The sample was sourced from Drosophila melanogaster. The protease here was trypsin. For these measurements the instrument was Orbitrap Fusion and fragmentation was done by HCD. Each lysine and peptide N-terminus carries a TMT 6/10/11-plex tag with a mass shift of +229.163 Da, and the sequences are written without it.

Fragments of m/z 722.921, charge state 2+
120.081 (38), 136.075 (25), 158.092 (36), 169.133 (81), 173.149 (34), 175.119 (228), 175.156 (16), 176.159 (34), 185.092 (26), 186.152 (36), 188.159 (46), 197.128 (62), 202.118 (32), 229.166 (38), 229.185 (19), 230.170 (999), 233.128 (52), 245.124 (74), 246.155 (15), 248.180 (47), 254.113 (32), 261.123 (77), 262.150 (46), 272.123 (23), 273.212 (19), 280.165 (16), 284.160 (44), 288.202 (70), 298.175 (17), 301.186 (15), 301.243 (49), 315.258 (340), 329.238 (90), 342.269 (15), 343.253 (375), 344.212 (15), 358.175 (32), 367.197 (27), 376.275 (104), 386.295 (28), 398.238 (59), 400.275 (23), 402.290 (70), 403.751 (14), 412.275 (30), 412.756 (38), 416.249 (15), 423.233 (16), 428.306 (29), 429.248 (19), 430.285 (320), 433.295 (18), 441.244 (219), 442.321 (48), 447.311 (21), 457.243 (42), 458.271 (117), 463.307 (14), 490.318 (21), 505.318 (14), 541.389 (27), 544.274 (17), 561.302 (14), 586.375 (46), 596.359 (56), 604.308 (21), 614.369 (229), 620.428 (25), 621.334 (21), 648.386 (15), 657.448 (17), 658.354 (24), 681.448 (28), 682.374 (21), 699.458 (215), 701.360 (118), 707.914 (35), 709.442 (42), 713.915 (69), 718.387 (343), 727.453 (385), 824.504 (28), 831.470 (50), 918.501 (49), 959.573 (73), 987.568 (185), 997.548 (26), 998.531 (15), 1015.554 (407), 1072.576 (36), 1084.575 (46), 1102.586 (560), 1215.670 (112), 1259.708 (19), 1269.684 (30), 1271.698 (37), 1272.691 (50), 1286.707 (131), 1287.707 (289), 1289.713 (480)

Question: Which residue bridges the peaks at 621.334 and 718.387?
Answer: A gap of 97.053 fits proline (P), residue mass 97.053.

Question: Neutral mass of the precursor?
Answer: With 1.00728 as the proton mass, (m/z − 1.00728) × 2 = 1443.827 Da.

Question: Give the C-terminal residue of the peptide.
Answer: R, arginine.

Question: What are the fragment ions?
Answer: 175.12 [y1] | 262.15 [y2] | 458.27 [y4] | 621.33 [y5] | 718.39 [y6] | 831.47 [y7] | 918.50 [y8] | 1015.55 [y9] | 1102.59 [y10] | 343.25 [b1] | 430.29 [b2] | 614.37 [b4] | 727.45 [b5] | 824.50 [b6] | 987.57 [b7] | 158.09 [y1-NH3] | 245.12 [y2-NH3] | 441.24 [y4-NH3] | 604.31 [y5-NH3] | 701.36 [y6-NH3] | 997.55 [y9-H2O] | 998.53 [y9-NH3] | 1084.58 [y10-H2O] | 412.28 [b2-H2O] | 596.36 [b4-H2O] | 709.44 [b5-H2O] | 315.26 [a1] | 402.29 [a2] | 586.38 [a4] | 699.46 [a5] | 959.57 [a7] | 713.92 [p-H2O^2] | 169.13 [int(PV-CO)] | 185.09 [int(SP)] | 197.13 [int(PV)] | 233.13 [int(PY-CO)] | 254.11 [int(SPS-H2O)] | 261.12 [int(PY)] | 272.12 [int(SPS)] | 280.17 [int(PSI-H2O)] | 284.16 [int(PVS)] | 298.18 [int(PSI)] | 358.18 [int(PYP)] | 457.24 [int(PYPV)] | 544.27 [int(PYPVS)] | 136.08 [imm Y] | 230.17 [intact tag]

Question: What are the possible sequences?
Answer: ISPSIPYPVSR
ID confidence: 0.99